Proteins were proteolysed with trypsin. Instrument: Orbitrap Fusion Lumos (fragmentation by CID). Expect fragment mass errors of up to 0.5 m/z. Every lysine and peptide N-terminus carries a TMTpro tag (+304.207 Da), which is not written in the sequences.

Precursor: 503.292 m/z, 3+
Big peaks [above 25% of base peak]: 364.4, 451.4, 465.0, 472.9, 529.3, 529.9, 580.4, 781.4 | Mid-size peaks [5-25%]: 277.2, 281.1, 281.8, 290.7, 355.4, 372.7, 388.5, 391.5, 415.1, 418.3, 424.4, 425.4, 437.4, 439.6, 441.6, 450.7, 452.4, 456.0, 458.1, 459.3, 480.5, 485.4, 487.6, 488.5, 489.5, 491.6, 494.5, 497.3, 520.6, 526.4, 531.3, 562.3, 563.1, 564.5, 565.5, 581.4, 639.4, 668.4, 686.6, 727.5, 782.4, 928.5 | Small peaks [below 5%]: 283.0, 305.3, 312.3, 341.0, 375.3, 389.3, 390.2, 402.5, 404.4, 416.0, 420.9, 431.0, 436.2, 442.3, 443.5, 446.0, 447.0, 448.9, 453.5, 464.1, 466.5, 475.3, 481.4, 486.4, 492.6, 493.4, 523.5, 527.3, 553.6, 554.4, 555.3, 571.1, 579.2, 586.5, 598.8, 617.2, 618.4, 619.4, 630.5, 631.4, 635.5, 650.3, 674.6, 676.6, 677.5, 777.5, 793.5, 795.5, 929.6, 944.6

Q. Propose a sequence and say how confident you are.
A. FTDLFEK, high, 99%

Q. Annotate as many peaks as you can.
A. 277.2 = b(2) 2+; 290.7 = y(2) 2+; 364.4 = y(3) 2+; 391.5 = b(4) 2+; 451.4 = y(1); 465.0 = b(5) 2+; 562.3 = y(2)-H2O; 580.4 = y(2); 581.4 = y(2) iso1; 668.4 = b(3); 727.5 = y(3); 781.4 = b(4); 782.4 = b(4) iso1; 928.5 = b(5); 929.6 = b(5) iso1